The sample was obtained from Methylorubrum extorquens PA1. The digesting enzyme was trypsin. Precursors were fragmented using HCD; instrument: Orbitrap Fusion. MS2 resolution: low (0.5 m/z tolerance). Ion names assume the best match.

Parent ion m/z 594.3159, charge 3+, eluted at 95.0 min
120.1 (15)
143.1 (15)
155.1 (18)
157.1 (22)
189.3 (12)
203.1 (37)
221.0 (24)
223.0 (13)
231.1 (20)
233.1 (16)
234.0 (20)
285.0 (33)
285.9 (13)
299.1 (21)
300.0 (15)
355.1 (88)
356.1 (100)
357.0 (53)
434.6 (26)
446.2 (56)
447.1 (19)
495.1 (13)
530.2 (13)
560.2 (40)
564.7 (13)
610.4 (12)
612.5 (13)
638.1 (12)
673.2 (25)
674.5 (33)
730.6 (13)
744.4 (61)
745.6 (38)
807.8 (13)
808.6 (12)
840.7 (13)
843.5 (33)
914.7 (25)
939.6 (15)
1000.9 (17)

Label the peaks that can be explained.
234.0,y2
446.2,y4
560.2,y5
673.2,y6
744.4,y7
843.5,y8
914.7,y9
231.1,b2
434.6,b8(2+)
203.1,a2
120.1,immonium F
447.1,y4 M+1
745.6,y7 M+1

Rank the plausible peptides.
VMFITGFAAVALNPDSK
Probability correct: 99%